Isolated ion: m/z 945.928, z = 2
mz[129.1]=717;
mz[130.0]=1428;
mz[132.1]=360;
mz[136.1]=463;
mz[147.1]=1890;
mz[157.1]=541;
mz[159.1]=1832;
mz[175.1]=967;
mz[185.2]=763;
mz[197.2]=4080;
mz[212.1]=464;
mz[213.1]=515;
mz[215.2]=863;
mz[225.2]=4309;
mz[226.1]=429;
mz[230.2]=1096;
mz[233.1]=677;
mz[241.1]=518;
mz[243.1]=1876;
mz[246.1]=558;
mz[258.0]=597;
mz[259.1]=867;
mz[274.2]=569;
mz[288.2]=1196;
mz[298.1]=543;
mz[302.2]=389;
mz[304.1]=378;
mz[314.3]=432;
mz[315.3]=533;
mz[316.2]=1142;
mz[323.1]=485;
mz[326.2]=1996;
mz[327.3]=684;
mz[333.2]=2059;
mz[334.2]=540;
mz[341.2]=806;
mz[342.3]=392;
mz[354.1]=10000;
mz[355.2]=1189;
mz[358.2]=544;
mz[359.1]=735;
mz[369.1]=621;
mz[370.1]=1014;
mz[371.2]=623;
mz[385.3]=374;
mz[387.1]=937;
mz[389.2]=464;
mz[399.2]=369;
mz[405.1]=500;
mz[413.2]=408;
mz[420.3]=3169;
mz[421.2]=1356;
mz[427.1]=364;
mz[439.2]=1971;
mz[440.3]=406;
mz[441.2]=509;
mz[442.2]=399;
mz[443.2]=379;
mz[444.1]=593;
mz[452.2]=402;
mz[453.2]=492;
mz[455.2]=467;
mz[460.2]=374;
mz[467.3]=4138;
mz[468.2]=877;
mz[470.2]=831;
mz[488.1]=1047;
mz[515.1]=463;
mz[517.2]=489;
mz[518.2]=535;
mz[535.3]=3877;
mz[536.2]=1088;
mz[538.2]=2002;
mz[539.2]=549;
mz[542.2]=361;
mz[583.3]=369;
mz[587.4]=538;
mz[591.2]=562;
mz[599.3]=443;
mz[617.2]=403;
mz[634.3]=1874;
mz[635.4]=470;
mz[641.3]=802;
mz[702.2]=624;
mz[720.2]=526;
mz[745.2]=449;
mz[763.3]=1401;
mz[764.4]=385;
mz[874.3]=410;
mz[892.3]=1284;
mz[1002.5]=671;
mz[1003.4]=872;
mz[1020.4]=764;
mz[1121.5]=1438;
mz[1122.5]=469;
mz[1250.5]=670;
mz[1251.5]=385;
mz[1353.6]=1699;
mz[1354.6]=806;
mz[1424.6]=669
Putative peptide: (-17.03)-QLELACETQEEVDSWK
Confidence in the match: 99%
Alternative assignments: n/a
Modifications: cyclisation to pyroglutamate on the N-terminus
Elemental formula: C81H123N19O31S
Monoisotopic mass: 1889.8353 Da
Species: Mus musculus
Measured neutral mass: 1889.841 Da
Stretches of unproven order: Q1-L2
Marked peaks: b3 at 354.1 | b2 at 225.2 | b4 at 467.3 | a2 at 197.2 | y4 at 535.3 | y3 at 420.3 | y2 at 333.2 | b5 at 538.2 | a3 at 326.2 | a4 at 439.2 | y1 at 147.1 | y5 at 634.3 | W immonium at 159.1 | y11 at 1353.6 | y9 at 1121.5 | y1-17 at 130.0 | y6 at 763.3 | y7 at 892.3 | b3+i at 355.2 | y2-17 at 316.2 | y4+i at 536.2 | b4+i at 468.2 | y8-17 at 1003.4 | y11+i at 1354.6 | b6 at 641.3 | y8 at 1020.4 | y1-18 at 129.1 | y8-18 at 1002.5 | y10 at 1250.5 | y12 at 1424.6 | b5+i at 539.2 | y4-17 at 518.2 | y4-18 at 517.2 | y5+i at 635.4 | y9+i at 1122.5 | y6-18 at 745.2 | y6+i at 764.4 | y10+i at 1251.5

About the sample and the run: The sample derives from Mus musculus. Sample conditions: material: spinal cord lysate; extract: SDS-PAGE gel slice, in-gel trypsin digest. MS/MS acquired on Orbitrap Fusion Lumos. Fragment masses are of low resolution, good to about 0.5 m/z.